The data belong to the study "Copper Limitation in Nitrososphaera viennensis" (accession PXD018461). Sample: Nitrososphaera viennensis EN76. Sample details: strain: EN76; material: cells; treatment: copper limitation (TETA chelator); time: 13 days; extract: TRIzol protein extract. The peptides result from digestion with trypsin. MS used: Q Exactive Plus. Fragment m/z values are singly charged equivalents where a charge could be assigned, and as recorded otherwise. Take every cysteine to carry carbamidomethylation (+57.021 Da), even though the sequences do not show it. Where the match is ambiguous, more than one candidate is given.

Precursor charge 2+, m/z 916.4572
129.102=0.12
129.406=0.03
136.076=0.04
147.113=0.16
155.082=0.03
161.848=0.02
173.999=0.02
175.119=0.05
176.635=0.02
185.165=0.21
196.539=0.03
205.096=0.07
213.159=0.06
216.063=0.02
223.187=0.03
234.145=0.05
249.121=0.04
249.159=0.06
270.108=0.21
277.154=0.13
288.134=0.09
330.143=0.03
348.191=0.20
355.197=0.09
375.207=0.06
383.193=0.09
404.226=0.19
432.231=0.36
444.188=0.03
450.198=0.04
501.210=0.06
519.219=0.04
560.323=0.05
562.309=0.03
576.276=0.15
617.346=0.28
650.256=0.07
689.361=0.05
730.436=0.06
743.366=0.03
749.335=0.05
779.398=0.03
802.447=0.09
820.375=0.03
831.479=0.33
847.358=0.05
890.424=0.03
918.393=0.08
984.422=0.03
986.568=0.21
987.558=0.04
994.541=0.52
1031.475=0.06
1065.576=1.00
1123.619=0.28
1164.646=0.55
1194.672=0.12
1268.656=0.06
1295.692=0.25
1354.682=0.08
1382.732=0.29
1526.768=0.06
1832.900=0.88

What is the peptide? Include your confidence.
- GTFGSSMVAYTLGKGPMK 99%

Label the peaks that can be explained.
mz,ion
129.102,y1-H2O
136.076,Imm-Y
147.113,y1
155.082,internal-GP
205.096,internal-FG
249.121,internal-TF
288.134,b3-H2O
375.207,y3
432.231,y4
450.198,b5
519.219,b6-H2O
560.323,y5
617.346,y6
650.256,b7-H2O
730.436,y7
749.335,b8-H2O
820.375,b9-H2O
831.479,y8
994.541,y9
1065.576,y10
1164.646,y11
1295.692,y12
1382.732,y13
1526.768,y15

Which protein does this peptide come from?
Probable cytosol aminopeptidase (pepA, A0A060HHF3), residues 55 to 72.

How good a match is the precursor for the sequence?
From the calculated m/z, 916.4577, an error of -0.5 ppm follows.

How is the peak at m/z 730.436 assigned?
m/z 730.436: y7, the last 7 residues (LGKGPMK), charge 1+.

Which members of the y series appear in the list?
y1, y3, y4, y5, y6, y7, y8, y9, y10, y11, y12, y13 and y15.